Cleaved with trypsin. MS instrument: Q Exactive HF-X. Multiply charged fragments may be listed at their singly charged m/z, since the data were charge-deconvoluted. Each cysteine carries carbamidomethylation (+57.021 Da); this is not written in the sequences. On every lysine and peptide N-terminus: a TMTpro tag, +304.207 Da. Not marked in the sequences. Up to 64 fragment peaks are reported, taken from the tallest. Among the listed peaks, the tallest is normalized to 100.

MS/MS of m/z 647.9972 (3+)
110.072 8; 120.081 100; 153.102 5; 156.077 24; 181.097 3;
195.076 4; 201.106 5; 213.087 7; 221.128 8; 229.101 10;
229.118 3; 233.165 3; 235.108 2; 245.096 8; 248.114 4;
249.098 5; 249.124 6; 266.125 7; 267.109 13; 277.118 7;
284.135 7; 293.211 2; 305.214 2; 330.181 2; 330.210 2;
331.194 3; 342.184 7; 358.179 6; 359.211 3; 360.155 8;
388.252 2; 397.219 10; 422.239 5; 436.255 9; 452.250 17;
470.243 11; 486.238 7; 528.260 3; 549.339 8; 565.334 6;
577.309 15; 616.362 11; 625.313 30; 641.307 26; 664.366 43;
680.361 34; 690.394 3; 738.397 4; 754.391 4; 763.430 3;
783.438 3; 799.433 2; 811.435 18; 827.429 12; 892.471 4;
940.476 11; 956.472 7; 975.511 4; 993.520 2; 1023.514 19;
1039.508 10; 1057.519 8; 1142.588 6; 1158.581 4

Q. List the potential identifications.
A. M[Oxidation]LDFETFLPMLQH
How sure: 0.95

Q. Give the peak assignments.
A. 120.081 is Imm-F, 680.361 is b3, 625.313 is y5, 156.077 is y1, 452.250 is b1, 267.109 is y2-NH3, 827.429 is b4, 616.362 is b3-CH4SO, 470.243 is internal PMLQ, 229.101 is internal PM, 397.219 is y3, 1039.508 is b6-H2O, 1057.519 is b6, 221.128 is internal TF-CO, 110.072 is Imm-H, 277.118 is internal FE, 956.472 is b5, 342.184 is internal LPM, 266.125 is y2-H2O, 284.135 is y2, 249.124 is internal TF, 565.334 is b2, 201.106 is internal PM-CO, 738.397 is y6, 892.471 is b5-CH4SO, 229.118 is internal LD, 763.430 is b4-CH4SO, 528.260 is y4, 993.520 is b6-CH4SO, 799.433 is a4, 305.214 is tag ion

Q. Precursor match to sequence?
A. Theoretical m/z = 647.9973, thus error = -0.2 ppm.

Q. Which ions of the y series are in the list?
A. y1, y2, y3, y4, y5 and y6.

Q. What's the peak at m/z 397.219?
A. m/z 397.219 is due to y3, that is, the last 3 residues (LQH), charge 1+.